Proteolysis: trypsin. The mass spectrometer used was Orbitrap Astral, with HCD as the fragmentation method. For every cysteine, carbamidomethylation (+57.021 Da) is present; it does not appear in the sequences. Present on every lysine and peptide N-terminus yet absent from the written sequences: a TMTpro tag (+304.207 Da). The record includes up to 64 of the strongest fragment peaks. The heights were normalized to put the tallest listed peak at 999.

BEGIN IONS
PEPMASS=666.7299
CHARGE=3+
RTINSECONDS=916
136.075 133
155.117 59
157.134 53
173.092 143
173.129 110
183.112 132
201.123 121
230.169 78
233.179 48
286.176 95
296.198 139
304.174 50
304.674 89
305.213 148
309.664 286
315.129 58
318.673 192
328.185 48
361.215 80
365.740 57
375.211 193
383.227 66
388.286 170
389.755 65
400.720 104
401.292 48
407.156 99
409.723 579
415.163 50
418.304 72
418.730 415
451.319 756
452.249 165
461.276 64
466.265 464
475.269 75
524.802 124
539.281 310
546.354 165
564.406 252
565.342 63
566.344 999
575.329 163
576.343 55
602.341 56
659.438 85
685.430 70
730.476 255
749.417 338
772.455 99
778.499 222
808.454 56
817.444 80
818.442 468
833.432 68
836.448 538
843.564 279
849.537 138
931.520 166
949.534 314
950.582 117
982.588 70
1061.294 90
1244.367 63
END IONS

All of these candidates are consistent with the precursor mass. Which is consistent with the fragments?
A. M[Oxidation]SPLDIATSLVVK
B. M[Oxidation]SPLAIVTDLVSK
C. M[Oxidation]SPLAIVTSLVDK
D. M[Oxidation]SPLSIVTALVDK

Which one? D, M[Oxidation]SPLSIVTALVDK. Series b and y, matched ions: 4 for A, 4 for B, 7 for C and 11 for D.

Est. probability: 0.99
Fragment ions: 173.092 = internal TA; 173.129 = internal LS-CO; 183.112 = internal LS-H2O; 201.123 = internal LS; 286.176 = internal TAL; 305.213 = intact tag; 328.185 = internal LVD; 389.755 = y(4)++; 451.319 = y(1)+; 452.249 = b(1)+; 539.281 = b(2)+; 566.344 = y(2)+; 749.417 = b(4)+; 772.455 = b(5)-CH4SO+; 778.499 = y(4)+; 808.454 = a(5)+; 818.442 = b(5)-H2O+; 836.448 = b(5)+; 849.537 = y(5)+; 931.520 = b(6)-H2O+; 949.534 = b(6)+; 950.582 = y(6)+